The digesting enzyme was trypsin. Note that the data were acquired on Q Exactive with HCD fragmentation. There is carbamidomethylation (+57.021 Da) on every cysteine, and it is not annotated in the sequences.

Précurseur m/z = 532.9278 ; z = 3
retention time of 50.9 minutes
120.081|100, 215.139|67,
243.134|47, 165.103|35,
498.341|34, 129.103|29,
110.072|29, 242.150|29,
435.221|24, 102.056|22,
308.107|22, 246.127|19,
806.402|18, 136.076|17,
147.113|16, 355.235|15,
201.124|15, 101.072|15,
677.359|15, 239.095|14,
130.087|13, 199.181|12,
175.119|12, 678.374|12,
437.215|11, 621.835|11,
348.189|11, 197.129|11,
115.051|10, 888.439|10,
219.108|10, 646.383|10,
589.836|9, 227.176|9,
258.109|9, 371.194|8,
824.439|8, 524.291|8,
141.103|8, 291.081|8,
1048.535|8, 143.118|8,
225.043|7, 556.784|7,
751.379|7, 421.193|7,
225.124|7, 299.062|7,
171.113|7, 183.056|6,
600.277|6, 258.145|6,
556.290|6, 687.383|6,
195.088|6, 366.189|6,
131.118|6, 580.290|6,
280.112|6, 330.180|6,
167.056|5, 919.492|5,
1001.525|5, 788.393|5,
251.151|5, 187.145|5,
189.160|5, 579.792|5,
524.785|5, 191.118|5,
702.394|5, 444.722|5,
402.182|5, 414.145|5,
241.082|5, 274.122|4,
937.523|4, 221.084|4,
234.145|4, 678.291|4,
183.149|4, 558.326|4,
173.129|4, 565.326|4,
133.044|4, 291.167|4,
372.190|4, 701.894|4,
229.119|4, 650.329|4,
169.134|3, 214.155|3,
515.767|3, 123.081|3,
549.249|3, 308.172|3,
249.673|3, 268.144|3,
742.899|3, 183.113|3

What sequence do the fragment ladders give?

The precursor is at m/z 532.9278, its charge is 3+, and its neutral mass is 1595.762 Da.

y ions in order from the C-terminus, measured from water plus a proton (19.018):
y1 147.113: +128.095 = K
y2 234.145: +87.032 = S
y3 291.167: +57.022 = G
y4 348.189: +57.022 = G
y5 435.221: +87.032 = S
y? 677.359: +242.138 = possibly E + L/I, or K + N (order not shown)
y? 806.402: +129.043 = E
y? 919.492: +113.090 = L/I
y? 1048.535: +129.043 = E
Gap between the last y ion and the whole peptide (MH+): 548.23 = a gap, not read here

b ions, from the N-terminus, starting at a proton (1.007):
b2 308.107: +307.100 = possibly C(+57.02) + F (order not shown)
b3 421.193: +113.086 = L/I
b4 549.249: +128.056 = Q
b5 678.291: +129.042 = E

Partial sequence: <307.100>LQELE<242.138>SGGSK. Leu and Ile weigh the same, so both are written L.

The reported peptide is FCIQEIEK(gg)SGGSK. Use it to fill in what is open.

- FC(cam): calculated 307.099, observed 307.100
- K(gg): calculated 242.138, observed 242.138
Its calculated mass is 1595.761 Da, and the precursor gives 1595.762.

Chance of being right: 0.99
What each peak is: 147.11 -> y1 | 234.15 -> y2 | 291.17 -> y3 | 348.19 -> y4 | 435.22 -> y5 | 677.36 -> y6 | 806.40 -> y7 | 919.49 -> y8 | 1048.54 -> y9 | 308.11 -> b2 | 421.19 -> b3 | 549.25 -> b4 | 678.29 -> b5 | 129.10 -> y1-H2O | 130.09 -> y1-NH3 | 330.18 -> y4-H2O | 788.39 -> y7-H2O | 515.77 -> y9-H2O++ | 579.79 -> y10-H2O++ | 580.29 -> y10-NH3++ | 280.11 -> a2 | 371.19 -> int IQE | 402.18 -> int CIQ | 101.07 -> imm. Q | 102.06 -> imm. E | 120.08 -> imm. F | 133.04 -> imm. C(cam)